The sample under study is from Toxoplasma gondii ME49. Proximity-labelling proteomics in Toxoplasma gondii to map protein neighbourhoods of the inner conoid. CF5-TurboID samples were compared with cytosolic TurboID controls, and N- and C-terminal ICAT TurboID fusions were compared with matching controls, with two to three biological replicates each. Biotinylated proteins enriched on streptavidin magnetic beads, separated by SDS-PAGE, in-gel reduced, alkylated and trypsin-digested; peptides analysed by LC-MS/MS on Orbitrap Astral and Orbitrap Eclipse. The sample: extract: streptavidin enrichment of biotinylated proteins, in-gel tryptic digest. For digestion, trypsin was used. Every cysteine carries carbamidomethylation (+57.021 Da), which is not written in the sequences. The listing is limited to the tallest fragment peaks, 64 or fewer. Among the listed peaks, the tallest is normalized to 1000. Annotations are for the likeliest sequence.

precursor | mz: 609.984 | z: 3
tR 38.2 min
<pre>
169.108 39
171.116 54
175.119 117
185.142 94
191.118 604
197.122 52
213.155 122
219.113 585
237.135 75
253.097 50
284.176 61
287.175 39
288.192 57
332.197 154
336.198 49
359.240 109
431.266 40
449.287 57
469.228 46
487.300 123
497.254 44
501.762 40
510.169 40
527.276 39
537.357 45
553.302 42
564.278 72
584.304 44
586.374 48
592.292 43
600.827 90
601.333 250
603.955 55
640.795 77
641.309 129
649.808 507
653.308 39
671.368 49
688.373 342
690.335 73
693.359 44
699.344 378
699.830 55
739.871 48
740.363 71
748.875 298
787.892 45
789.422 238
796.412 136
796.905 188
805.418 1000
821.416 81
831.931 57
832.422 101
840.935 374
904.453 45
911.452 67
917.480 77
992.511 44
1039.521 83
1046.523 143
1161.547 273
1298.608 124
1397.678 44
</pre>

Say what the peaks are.
175.119 y1 +R
359.240 y3 +AL
487.300 y4 +Q
688.373 y6 +SN
789.422 y7 +T
917.480 y8 +Q
1046.523 y9 +E
1161.547 y10 +D
1298.608 y11 +H
649.808 y11++
1397.678 y12 +V
699.344 y12++
748.875 y13++ +V
805.418 y14++ +L
840.935 y15++ +A
219.113 b2 +FA
332.197 b3 +L
431.266 b4 +V
1039.521 b9
690.335 y12-H2O++
739.871 y13-H2O++
740.363 y13-NH3++
796.412 y14-H2O++
796.905 y14-NH3++
831.931 y15-H2O++
832.422 y15-NH3++
191.118 a2
237.135 VH internal
449.287 LVVH internal

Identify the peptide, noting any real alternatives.
FALVVHDEQTSNQALR
How sure: 99%

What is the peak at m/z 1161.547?
Ion y10 is the peak at m/z 1161.547: the last 10 residues (DEQTSNQALR), charge 1+.

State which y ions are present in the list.
y1, y3, y4, y6, y7, y8, y9, y10, y11, y12, y13, y14 and y15.

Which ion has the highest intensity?
For m/z 805.418, the assignment is y14++: the last 14 residues (LVVHDEQTSNQALR), charge 2+.

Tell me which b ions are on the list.
b2, b3, b4 and b9.